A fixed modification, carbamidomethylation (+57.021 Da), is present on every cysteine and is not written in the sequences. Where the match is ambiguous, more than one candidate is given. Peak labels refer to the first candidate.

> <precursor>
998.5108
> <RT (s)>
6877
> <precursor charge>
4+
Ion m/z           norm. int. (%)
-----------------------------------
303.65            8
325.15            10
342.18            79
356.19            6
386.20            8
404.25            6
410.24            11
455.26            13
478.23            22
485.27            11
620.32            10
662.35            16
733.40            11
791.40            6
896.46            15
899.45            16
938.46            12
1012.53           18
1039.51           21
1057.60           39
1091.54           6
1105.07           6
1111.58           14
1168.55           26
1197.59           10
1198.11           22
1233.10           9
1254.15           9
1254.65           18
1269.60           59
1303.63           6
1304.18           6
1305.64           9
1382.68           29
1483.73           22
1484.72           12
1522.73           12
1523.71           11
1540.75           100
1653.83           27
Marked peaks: 404.25 (y4), 620.32 (y6 +TD), 733.40 (y7 +I), 896.46 (y8 +Y), 899.45 (b8), 1012.53 (b9 +I), 1111.58 (b10 +V), 1305.64 (b26++), 1303.63 (y26-NH3++)
Best hit: KDIENEVAIVISGANISGIGKDDGVDSNGNLYITDGSLK (0.60)

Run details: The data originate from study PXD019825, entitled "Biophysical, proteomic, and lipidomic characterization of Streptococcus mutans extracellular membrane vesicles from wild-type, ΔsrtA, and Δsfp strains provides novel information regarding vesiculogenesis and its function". Organism of origin: Streptococcus mutans serotype C. Sample details: material: cytoplasmic membrane; medium: Terleckyj defined medium; genotype: srtA deletion. Proteins were digested with trypsin. Instrument of acquisition: Q Exactive HF.